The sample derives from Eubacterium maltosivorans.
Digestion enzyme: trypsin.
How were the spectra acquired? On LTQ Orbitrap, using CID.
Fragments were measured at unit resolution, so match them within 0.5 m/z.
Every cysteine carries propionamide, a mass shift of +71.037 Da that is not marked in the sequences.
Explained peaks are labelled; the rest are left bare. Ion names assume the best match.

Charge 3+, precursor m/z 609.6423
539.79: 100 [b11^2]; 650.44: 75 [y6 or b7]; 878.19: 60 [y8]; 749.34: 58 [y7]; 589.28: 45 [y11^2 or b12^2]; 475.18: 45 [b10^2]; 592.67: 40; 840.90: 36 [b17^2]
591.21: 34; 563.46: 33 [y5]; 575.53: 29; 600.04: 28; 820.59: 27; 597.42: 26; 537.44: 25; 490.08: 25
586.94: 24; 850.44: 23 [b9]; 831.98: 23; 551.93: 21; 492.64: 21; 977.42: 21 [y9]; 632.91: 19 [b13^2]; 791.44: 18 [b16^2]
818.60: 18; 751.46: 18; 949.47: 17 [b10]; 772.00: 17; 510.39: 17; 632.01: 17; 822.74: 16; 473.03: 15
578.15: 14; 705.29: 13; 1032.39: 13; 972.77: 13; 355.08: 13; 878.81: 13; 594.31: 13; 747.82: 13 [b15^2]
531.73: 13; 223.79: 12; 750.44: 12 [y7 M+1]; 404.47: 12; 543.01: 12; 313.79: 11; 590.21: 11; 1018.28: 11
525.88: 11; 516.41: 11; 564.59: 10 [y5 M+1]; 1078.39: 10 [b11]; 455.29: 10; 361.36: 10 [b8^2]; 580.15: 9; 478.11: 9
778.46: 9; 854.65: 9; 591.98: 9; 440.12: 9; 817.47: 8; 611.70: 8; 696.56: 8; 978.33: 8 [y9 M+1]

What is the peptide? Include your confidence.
{"VHTGVGVAEVEVSDDSVK": "99%"}

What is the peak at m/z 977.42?
The peak at m/z 977.42 belongs to y9, i.e. the last 9 residues (VEVSDDSVK), charge 1+.

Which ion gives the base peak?
The peak at m/z 539.79 is the ion b11^2, which here means the first 11 residues (VHTGVGVAEVE), charge 2+.

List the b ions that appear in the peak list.
b8, b9, b10, b11, b13, b15, b16 and b17.